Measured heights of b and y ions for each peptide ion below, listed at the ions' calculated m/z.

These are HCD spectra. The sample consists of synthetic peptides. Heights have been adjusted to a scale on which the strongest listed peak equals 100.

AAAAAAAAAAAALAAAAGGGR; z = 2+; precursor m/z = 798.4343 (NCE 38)
BEGIN PEAKS
1) 427.230:100 (b6)
2) 356.193:91 (b5)
3) 956.527:77 (y12)
4) 285.156:76 (b4)
5) 498.267:72 (b7)
6) 214.119:65 (b3)
7) 1027.564:63 (y13)
8) 175.119:55 (y1)
9) 1098.601:52 (y14)
10) 569.304:51 (b8)
11) 885.490:51 (y11)
12) 640.341:50 (b9)
13) 1169.639:44 (y15)
14) 814.453:44 (y10)
15) 1240.676:41 (y16)
16) 630.332:35 (y8)
17) 743.416:32 (y9)
18) 346.183:27 (y4)
19) 711.378:26 (b10)
20) 143.081:26 (b2)
21) 559.295:23 (y7)
22) 417.220:18 (y5)
23) 488.258:17 (y6)
24) 1311.713:15 (y17)
25) 782.416:10 (b11)
26) 289.162:5 (y3)
END PEAKS

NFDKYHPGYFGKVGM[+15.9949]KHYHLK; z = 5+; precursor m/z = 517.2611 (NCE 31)
BEGIN PEAKS
1) 593.312:100 (y15+++)
2) 147.113:81 (y1)
3) 260.197:37 (y2)
4) 515.269:31 (y8++)
5) 564.803:29 (y9++)
6) 889.464:27 (y15++)
7) 697.378:26 (y5)
8) 349.193:23 (y5++)
9) 560.319:19 (y4)
10) 657.361:18 (y11++)
11) 840.938:17 (y14++)
12) 397.256:15 (y3)
13) 805.363:12 (b6)
14) 774.393:12 (y19+++)
15) 777.380:11 (b13++)
16) 262.119:10 (b2)
17) 560.961:9 (y14+++)
18) 812.427:8 (y13++)
19) 403.185:7 (b6++)
20) 376.871:7 (y9+++)
21) 730.895:7 (y12++)
22) 377.146:6 (b3)
23) 693.352:6 (y17+++)
24) 561.754:5 (b9++)
25) 1128.598:5 (y9)
END PEAKS

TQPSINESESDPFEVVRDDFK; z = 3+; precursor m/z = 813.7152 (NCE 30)
BEGIN PEAKS
1) 1105.516:100 (y19++)
2) 230.114:78 (b2)
3) 294.181:46 (y2)
4) 1251.637:34 (y10)
5) 626.322:27 (y10++)
6) 956.932:27 (y16++)
7) 835.389:15 (y14++)
8) 1013.474:15 (y17++)
9) 1056.990:13 (y18++)
10) 958.455:10 (b17++)
11) 147.113:9 (y1)
12) 878.473:7 (y7)
13) 899.910:7 (y15++)
14) 524.235:6 (y4)
15) 727.352:5 (y12++)
16) 779.405:5 (y6)
17) 1007.516:5 (y8)
18) 1453.696:5 (y12)
19) 680.336:4 (y5)
20) 409.208:4 (y3)
21) 791.873:4 (y13++)
22) 683.836:4 (y11++)
23) 1669.770:4 (y14)
24) 1366.664:3 (y11)
25) 414.198:2 (b4)
26) 439.740:2 (y7++)
END PEAKS

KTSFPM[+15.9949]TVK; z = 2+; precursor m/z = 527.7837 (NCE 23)
BEGIN PEAKS
1) 926.465:100 (y8)
2) 825.417:54 (y7)
3) 908.455:24 (b8)
4) 591.317:22 (y5)
5) 230.150:12 (b2)
6) 147.113:12 (y1)
7) 464.250:8 (b4)
8) 738.385:8 (y6)
9) 405.197:4 (b7++)
10) 454.731:3 (b8++)
11) 809.386:3 (b7)
12) 246.181:2 (y2)
13) 347.229:2 (y3)
14) 708.339:2 (b6)
END PEAKS

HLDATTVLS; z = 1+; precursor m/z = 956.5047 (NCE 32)
BEGIN PEAKS
1) 251.150:100 (b2)
2) 738.378:86 (b7)
3) 366.177:57 (b3)
4) 437.214:54 (b4)
5) 851.462:50 (b8)
6) 639.310:50 (b6)
7) 538.262:40 (b5)
END PEAKS

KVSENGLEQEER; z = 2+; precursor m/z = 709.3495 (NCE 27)
BEGIN PEAKS
1) 1190.528:100 (y10)
2) 860.411:34 (y7)
3) 1289.597:31 (y11)
4) 304.162:30 (y2)
5) 974.454:28 (y8)
6) 228.171:25 (b2)
7) 690.305:22 (y5)
8) 561.263:19 (y4)
9) 175.119:18 (y1)
10) 444.245:12 (b4)
11) 1103.496:12 (y9)
12) 1114.537:11 (b10)
13) 803.389:8 (y6)
14) 857.436:7 (b8)
15) 645.302:7 (y11++)
16) 728.394:7 (b7)
17) 433.204:6 (y3)
18) 315.203:6 (b3)
19) 1243.580:6 (b11)
20) 558.288:4 (b5)
21) 595.768:4 (y10++)
22) 985.495:4 (b9)
23) 615.310:2 (b6)
24) 487.731:1 (y8++)
END PEAKS

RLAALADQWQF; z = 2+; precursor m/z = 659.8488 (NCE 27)
BEGIN PEAKS
1) 839.473:100 (b8)
2) 1025.553:48 (b9)
3) 711.415:29 (b7)
4) 596.388:26 (b6)
5) 525.351:24 (b5)
6) 294.145:17 (y2)
7) 513.280:16 (b9++)
8) 577.309:8 (b10++)
9) 412.267:8 (b4)
10) 166.086:8 (y1)
11) 480.224:6 (y3)
12) 1153.611:6 (b10)
13) 356.211:6 (b7++)
14) 420.240:5 (b8++)
15) 341.230:4 (b3)
16) 298.698:2 (b6++)
17) 270.192:2 (b2)
18) 608.283:1 (y4)
19) 794.347:1 (y6)
20) 907.431:1 (y7)
21) 978.468:1 (y8)
22) 723.310:1 (y5)
END PEAKS

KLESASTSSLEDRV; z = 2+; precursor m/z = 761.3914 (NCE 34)
BEGIN PEAKS
1) 1280.596:100 (y12)
2) 1151.554:99 (y11)
3) 993.485:94 (y9)
4) 274.187:80 (y2)
5) 1064.522:54 (y10)
6) 906.453:47 (y8)
7) 805.405:43 (y7)
8) 389.214:38 (y3)
9) 242.186:37 (b2)
10) 371.229:34 (b3)
11) 1393.681:34 (y13)
12) 718.373:25 (y6)
13) 529.298:19 (b5)
14) 1133.568:14 (b11)
15) 518.257:13 (y4)
16) 631.341:11 (y5)
17) 458.261:11 (b4)
18) 702.852:9 (b13++)
19) 616.330:7 (b6)
20) 697.344:6 (y13++)
21) 717.378:5 (b7)
22) 1248.595:5 (b12)
23) 804.410:4 (b8)
24) 1004.526:3 (b10)
25) 891.442:3 (b9)
26) 118.086:2 (y1)
END PEAKS

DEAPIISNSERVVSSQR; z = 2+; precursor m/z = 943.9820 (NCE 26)
BEGIN PEAKS
1) 886.469:100 (y16++)
2) 821.947:50 (y15++)
3) 175.119:17 (y1)
4) 786.429:10 (y14++)
5) 1712.845:9 (b16)
6) 526.251:6 (b5)
7) 245.077:5 (b2)
8) 831.480:4 (y7)
9) 316.114:3 (b3)
10) 413.167:3 (b4)
END PEAKS

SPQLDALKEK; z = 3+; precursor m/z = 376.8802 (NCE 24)
BEGIN PEAKS
1) 521.301:100 (y9++)
2) 294.689:51 (y5++)
3) 404.250:39 (y3)
4) 472.774:39 (y8++)
5) 703.398:34 (y6)
6) 408.745:34 (y7++)
7) 185.092:31 (b2)
8) 588.372:23 (y5)
9) 517.334:21 (y4)
10) 816.483:21 (y7)
11) 147.113:18 (y1)
12) 276.155:17 (y2)
13) 541.262:14 (b5)
14) 352.203:13 (y6++)
15) 612.299:8 (b6)
16) 259.171:6 (y4++)
17) 426.235:6 (b4)
18) 313.151:5 (b3)
19) 944.541:4 (y8)
20) 427.243:2 (b8++)
21) 202.629:2 (y3++)
22) 491.764:2 (b9++)
23) 725.383:1 (b7)
END PEAKS

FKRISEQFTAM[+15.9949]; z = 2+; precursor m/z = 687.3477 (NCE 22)
BEGIN PEAKS
1) 604.825:100 (b10++)
2) 166.053:59 (y1)
3) 237.090:58 (y2)
4) 338.138:31 (y3)
5) 569.306:30 (b9++)
6) 1036.557:28 (b8)
7) 1137.605:27 (b9)
8) 1208.642:27 (b10)
9) 889.489:17 (b7)
10) 485.206:16 (y4)
11) 761.430:11 (b6)
12) 613.265:7 (y5)
13) 518.782:7 (b8++)
14) 432.272:6 (b3)
15) 545.356:5 (b4)
16) 1098.525:5 (y9)
17) 632.388:5 (b5)
18) 276.171:4 (b2)
19) 613.814:2 (y10++)
20) 942.424:2 (y8)
21) 829.340:2 (y7)
22) 742.308:2 (y6)
END PEAKS